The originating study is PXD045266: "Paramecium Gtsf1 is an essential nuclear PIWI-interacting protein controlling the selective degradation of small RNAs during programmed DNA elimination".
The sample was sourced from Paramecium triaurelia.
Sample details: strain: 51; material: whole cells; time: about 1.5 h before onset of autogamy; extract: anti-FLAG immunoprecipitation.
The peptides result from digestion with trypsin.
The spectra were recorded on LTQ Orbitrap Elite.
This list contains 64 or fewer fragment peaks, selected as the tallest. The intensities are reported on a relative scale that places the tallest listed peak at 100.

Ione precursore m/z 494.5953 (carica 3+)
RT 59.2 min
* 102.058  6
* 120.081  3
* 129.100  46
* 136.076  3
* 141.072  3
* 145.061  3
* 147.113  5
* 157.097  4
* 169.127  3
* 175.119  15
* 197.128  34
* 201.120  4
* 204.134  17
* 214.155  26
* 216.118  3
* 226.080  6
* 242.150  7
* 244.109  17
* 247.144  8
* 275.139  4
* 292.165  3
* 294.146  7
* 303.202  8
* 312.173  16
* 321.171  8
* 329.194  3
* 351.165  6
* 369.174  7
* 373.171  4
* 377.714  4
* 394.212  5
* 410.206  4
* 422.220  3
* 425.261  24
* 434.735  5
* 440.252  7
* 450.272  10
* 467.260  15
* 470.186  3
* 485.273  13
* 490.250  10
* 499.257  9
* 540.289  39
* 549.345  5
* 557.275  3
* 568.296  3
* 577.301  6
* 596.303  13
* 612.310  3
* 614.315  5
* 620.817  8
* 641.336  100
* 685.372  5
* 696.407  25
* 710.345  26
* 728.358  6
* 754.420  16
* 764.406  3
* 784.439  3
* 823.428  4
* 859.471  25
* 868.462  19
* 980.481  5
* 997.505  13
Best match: QLSGVENITDLHR, near certain, 99%
Elemental formula: C62H104N20O22
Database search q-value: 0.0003
Observed mass: 1480.764 Da
Residues the ladder does not order: Q1-L2, G4-V5, L11-H12
Assignments: 641.34 is y5, 540.29 is y4, 710.35 is b7-H2O, 214.16 is a2, 425.26 is y3, 868.46 is y7, 754.42 is y6, 175.12 is y1, 467.26 is b5-H2O, 997.51 is y8, 596.30 is b6-H2O, 485.27 is b5, 490.25 is y8-H2O^2, 499.26 is y8^2, 620.82 is y11^2, 321.17 is y5^2, 369.17 is b4-NH3, 242.15 is b2, 728.36 is b7, 577.30 is y10^2, 614.32 is b6, 980.48 is y8-NH3, 434.74 is y7^2, 157.10 is internal-GV, 823.43 is b8-H2O, 373.17 is internal-SGVE, 377.71 is y6^2, 612.31 is y11-NH3^2, 568.30 is y10-H2O^2, 145.06 is internal-SG